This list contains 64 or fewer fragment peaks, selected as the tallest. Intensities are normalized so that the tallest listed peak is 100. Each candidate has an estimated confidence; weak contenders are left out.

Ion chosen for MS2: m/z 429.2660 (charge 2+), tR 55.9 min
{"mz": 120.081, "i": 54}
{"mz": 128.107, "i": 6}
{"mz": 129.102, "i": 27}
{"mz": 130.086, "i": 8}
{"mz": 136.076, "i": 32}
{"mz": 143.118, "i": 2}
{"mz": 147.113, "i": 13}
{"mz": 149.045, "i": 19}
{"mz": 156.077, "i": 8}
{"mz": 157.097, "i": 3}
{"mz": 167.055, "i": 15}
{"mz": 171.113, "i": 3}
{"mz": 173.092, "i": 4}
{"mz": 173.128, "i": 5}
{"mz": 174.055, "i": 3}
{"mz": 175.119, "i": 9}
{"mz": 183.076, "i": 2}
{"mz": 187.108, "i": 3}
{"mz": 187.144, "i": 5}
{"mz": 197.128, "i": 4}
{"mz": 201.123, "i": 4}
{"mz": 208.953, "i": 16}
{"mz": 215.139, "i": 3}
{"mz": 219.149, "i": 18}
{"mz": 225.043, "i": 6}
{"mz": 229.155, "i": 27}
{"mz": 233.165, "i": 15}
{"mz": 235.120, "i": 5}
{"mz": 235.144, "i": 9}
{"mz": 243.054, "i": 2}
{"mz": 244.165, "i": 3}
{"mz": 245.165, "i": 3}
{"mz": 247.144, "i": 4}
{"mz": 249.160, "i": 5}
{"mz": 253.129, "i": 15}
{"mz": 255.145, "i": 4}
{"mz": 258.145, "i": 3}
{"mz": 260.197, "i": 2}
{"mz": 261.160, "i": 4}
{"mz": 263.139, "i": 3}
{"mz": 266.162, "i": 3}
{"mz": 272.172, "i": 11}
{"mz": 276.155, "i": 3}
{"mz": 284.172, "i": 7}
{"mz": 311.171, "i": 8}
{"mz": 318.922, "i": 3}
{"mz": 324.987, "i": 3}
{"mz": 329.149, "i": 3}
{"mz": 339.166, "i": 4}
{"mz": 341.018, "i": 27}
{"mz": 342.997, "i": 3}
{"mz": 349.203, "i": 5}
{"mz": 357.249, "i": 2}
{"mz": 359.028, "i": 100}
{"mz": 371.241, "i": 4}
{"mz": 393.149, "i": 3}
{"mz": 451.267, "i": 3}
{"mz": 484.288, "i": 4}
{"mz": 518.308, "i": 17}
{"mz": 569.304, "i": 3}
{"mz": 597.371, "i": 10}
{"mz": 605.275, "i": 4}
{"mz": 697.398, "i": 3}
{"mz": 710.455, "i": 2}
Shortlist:
1. FLLTVHK	75%
Observed mass: 856.517 Da
Identified fragments:
imm. F	120.081
y1-H2O	129.102
y1-NH3	130.086
y1	147.113
a2	233.165
b2	261.160
y2-H2O	266.162
y2	284.172
y4	484.288
y5	597.371
y6	710.455

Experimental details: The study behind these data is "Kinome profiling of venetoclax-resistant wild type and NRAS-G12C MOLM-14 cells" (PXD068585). Species sampled: Homo sapiens. Recorded for this sample: strain: MOLM-14; material: cells; genotype: NRAS G12C; extract: multiplexed kinase inhibitor bead enrichment. Proteolysis was carried out with trypsin. Instrument: Q Exactive HF (fragmentation by HCD).